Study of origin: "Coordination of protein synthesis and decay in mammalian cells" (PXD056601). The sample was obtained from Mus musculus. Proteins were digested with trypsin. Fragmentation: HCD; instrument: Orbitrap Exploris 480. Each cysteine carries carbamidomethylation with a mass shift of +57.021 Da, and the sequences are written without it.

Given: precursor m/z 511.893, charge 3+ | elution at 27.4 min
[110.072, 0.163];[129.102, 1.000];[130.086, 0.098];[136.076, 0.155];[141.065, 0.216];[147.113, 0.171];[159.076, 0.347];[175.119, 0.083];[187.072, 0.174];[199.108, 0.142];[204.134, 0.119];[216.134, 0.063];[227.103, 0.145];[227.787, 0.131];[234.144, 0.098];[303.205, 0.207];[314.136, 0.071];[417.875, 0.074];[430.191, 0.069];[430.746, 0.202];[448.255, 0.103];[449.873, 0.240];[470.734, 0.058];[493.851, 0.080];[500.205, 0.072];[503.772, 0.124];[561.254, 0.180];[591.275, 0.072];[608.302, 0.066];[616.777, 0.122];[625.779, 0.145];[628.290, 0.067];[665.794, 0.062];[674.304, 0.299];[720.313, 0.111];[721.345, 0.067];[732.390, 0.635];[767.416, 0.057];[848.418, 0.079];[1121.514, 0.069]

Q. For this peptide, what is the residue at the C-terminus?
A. Lysine, written K.

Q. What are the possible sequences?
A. GEPESGEKEENNSK (confidence 0.99)

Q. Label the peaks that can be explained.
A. y1-H2O (129.102); y1-NH3 (130.086); y1 (147.113); a2 (159.076); b2 (187.072); y2-H2O (216.134); y2 (234.144); internal PES (314.136); y12+++ (449.873); b5 (500.205); y10++ (561.254); y5 (591.275); y11-H2O++ (616.777); y11++ (625.779); internal PESGEK (628.290); y12-NH3++ (665.794); y12++ (674.304); y6 (720.313); y7 (848.418); y10 (1121.514)